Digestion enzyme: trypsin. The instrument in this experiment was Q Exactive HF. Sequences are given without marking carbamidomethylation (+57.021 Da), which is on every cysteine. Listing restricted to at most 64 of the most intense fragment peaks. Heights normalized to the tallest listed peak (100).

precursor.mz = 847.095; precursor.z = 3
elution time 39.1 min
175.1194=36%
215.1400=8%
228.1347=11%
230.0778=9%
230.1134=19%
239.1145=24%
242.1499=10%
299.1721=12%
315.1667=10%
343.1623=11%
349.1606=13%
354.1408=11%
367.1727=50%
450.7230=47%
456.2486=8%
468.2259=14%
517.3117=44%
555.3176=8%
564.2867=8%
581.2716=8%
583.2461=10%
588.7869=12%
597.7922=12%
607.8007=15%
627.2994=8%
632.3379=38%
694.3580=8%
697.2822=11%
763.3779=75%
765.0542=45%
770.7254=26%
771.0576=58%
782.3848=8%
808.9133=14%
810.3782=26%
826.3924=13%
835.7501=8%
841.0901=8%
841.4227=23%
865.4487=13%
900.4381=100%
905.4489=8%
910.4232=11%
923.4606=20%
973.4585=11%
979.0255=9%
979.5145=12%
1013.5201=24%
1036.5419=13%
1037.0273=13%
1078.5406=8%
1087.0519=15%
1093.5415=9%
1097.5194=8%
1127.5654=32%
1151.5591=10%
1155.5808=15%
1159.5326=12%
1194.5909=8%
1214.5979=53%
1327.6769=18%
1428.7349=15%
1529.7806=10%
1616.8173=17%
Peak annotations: 175.12 is y1, 517.31 is y5, 632.34 is y6, 763.38 is y7, 900.44 is y8, 450.72 is y8++, 1013.52 is y9, 1127.57 is y10, 564.29 is y10++, 1214.60 is y11, 607.80 is y11++, 1327.68 is y12, 1428.73 is y13, 1529.78 is y14, 1616.82 is y15, 808.91 is y15++, 865.45 is y16++, 979.03 is y19++, 1036.54 is y20++, 1087.05 is y21++, 1155.58 is y22++, 770.73 is y22+++, 230.11 is b2, 367.17 is b3, 468.23 is b4, 583.25 is b5, 697.28 is b7, 810.38 is b8, 923.46 is b9, 1078.54 is y21-NH3++, 349.16 is b3-H2O, 905.45 is b9-H2O, 1093.54 is b11-H2O, 1194.59 is b12-H2O, 597.79 is b12-H2O++, 782.38 is a8, 841.09 is prec-H2O+++, 841.42 is prec-NH3+++, 215.14 is int TL, 228.13 is int NI, 230.08 is int DGG, 239.11 is int HT, 315.17 is int LSN, 343.16 is int DGGL, 354.14 is int HTD, 771.06 is y22+++ isotope
Interpretation: TQHTDGGLLSTTLSNIHMDSAAIR - high
Modifications: none
Monoisotopic mass: 2538.2496 Da
Explained intensity: 83%